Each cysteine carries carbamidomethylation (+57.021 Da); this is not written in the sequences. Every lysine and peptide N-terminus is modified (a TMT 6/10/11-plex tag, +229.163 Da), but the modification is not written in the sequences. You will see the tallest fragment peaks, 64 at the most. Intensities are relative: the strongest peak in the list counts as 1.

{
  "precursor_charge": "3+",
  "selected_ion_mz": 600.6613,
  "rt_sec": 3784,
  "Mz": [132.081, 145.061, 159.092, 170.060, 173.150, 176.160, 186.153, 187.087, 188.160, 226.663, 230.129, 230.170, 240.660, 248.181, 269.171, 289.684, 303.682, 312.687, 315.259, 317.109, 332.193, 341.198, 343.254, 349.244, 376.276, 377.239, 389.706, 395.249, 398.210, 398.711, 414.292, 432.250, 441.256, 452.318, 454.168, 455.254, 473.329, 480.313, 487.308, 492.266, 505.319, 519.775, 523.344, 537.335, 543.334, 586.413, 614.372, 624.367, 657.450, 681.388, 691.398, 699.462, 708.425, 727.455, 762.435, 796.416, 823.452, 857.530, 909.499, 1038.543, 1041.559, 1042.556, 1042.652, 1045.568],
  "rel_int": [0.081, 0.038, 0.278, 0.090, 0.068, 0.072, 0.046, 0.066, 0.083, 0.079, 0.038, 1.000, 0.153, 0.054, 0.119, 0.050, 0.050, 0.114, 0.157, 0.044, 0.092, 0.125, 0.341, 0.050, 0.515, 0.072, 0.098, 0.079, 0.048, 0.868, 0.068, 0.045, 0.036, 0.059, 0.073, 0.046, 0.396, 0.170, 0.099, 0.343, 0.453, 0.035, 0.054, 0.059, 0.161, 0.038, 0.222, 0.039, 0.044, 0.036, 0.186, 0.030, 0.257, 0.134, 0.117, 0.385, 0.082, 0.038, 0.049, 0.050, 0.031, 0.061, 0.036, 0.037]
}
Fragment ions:
ion	m/z
y1	376.28
y2	505.32
y3	691.40
y4	762.44
b1	343.25
b2	480.31
b2++	240.66
b3	537.34
b3++	269.17
b4	624.37
b4++	312.69
b5	681.39
b5++	341.20
b6	796.42
b6++	398.71
b7	909.50
b7++	455.25
b8	1038.54
b8++	519.78
y2-H2O	487.31
b4-H2O++	303.68
b5-H2O++	332.19
b6-H2O++	389.71
a1	315.26
a2	452.32
int GS	145.06
int GSGD	317.11
Imm-W	159.09
cleaved tag	230.17
Best hit: LHGSGDLEAWEK
How sure: 0.99
Elemental formula: C75[13C]8H128N18[15N]2O24 | Calculated monoisotopic mass: 1798.9619 Da | Mass error: +0.1 ppm | Intensity explained: 65% | Bond coverage: 11 of 11 | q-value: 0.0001 | Protein: Cytosol aminopeptidase (Lap3, Q9CPY7) | Position in protein: 177-188 | Species: Mus musculus | Measured neutral mass: 1798.962 Da | Stretches of unproven order: none

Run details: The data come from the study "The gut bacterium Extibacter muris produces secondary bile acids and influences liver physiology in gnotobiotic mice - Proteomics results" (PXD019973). Material from Mus musculus was analysed. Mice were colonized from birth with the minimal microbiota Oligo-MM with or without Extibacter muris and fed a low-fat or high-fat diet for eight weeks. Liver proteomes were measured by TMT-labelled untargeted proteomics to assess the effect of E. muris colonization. Experimental condition: material: liver. Digestion: trypsin. The instrument was Q Exactive HF.